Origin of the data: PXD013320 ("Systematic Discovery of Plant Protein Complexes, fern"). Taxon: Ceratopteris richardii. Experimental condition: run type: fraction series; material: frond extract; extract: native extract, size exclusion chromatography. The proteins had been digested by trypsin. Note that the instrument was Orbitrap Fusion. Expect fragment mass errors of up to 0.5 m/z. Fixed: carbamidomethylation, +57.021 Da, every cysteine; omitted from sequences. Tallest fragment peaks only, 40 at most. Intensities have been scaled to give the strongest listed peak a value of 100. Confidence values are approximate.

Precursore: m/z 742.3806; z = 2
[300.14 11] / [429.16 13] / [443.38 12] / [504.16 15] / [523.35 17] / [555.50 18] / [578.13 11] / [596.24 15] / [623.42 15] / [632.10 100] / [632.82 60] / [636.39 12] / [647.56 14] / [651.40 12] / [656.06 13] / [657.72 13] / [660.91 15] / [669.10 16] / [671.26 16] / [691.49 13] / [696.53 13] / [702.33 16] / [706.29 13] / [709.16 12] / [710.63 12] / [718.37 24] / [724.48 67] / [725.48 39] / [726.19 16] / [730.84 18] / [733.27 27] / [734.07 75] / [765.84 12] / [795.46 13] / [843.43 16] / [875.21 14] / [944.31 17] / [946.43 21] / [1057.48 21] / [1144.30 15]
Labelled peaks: y5 (596.24), y6 +Q (724.48), y7 +A (795.46), y6-H2O (706.29), b6-H2O (671.26), precursor-H2O^2 (733.27), y6 iso1 (725.48)
Possible peptides:
1. ELFDALAQSQHPK: fairly high, 90%
Chemical formula: C66H102N18O21 | Monoisotopic mass: 1482.7467 Da | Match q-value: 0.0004 | From protein: Carbonic anhydrase (KP509_08G069000, A0A8T2UE90) | Residues: 47-59 | Species: Ceratopteris richardii | Observed mass: 1482.747 Da | Order taken from the database: E1-L6, S9-K13